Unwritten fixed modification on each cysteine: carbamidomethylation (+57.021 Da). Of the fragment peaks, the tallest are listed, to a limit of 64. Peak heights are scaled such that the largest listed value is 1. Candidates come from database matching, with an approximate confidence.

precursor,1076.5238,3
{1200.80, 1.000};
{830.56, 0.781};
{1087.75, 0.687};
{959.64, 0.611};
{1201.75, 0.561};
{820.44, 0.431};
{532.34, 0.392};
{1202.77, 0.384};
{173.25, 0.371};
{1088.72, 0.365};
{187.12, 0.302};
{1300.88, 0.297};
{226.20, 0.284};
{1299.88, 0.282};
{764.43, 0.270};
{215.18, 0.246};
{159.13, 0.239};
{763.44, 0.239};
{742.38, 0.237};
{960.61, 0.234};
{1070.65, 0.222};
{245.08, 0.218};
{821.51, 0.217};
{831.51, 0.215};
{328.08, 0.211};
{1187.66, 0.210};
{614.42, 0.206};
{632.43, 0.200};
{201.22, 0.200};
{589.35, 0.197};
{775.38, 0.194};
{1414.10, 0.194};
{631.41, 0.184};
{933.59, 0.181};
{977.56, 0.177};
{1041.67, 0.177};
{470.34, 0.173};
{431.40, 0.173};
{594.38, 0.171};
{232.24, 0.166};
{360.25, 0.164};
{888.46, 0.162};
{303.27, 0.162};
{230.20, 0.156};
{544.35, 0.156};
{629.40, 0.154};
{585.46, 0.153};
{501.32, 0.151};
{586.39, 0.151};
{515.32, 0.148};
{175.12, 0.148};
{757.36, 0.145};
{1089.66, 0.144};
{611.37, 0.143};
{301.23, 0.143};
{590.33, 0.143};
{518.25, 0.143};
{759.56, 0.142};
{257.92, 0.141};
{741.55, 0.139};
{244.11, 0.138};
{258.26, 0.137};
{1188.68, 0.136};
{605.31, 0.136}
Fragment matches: {"y1": 175.12, "y2": 232.24, "y3": 303.27, "y4": 431.40, "y5": 532.34, "y6": 631.41, "y7": 759.56, "y8": 830.56, "y9": 959.64, "y10": 1087.75, "y11": 1200.80, "y12": 1299.88, "b6": 775.38, "b7": 888.46, "b9": 1187.66, "y6-17": 614.42, "y7-18": 741.55, "b5-18": 629.40, "b6-18": 757.36, "W immonium": 159.13, "y8 13C": 831.51, "y9 13C": 960.61, "y10 13C": 1088.72, "b9 13C": 1188.68, "y11 13C": 1201.75}
What it could be:
1. CQDGWQLWIQDGEAQLVIQEAQVTQAGR: 99%
Modified residues: only the fixed ones
Elemental formula: C139H215N41O46S
Theoretical neutral mass: 3226.5466 Da
Intensity explained: 49%
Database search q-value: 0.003
Cleavage: one end was not made by the enzyme
Residues whose order the peaks leave open: C1-Q6, W8-I9, Q10-L16

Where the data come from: Enzyme: trypsin. Note that fragmentation was by HCD. Fragment m/z values are accurate only to about 0.5.